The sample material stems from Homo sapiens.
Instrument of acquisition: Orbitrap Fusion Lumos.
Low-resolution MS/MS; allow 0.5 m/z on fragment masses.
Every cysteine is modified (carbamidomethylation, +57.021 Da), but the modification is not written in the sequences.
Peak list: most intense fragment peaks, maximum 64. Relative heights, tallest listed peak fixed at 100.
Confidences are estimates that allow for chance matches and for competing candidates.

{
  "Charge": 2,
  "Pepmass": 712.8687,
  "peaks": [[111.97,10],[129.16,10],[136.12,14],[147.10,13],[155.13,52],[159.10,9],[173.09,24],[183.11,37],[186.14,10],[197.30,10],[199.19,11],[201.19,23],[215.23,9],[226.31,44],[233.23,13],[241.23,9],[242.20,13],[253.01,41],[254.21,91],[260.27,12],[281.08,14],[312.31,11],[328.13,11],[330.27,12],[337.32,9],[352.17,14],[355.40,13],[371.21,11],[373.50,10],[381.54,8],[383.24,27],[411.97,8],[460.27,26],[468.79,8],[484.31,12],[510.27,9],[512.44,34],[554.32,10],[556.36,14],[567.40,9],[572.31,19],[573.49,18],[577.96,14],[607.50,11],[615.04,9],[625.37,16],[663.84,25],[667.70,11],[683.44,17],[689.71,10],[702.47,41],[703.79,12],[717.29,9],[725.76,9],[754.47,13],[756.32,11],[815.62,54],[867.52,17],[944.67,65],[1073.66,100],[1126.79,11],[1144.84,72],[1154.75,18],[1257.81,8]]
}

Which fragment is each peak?
147.10 = y1, 260.27 = y2, 460.27 = y4, 573.49 = y5, 702.47 = y6, 815.62 = y7, 944.67 = y8, 1073.66 = y9, 1144.84 = y10, 1257.81 = y11, 281.08 = b2, 352.17 = b3, 129.16 = y1-H2O, 242.20 = y2-H2O, 355.40 = y3-H2O, 183.11 = b2-H3PO4, 254.21 = b3-H3PO4, 383.24 = b4-H3PO4, 512.44 = b5-H3PO4, 625.37 = b6-H3PO4, 754.47 = b7-H3PO4, 867.52 = b8-H3PO4, 703.79 = precursor-H2O^2

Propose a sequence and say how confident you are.
S[Phospho]IAEELELSILK (99%)

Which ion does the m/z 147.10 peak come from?
The peak at m/z 147.10 belongs to y1, i.e. the last residue (K), charge 1+.

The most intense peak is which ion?
mz=1073.66; ion=y9; description=the last 9 residues (EELELSILK), charge 1+

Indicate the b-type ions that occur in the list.
b2 and b3.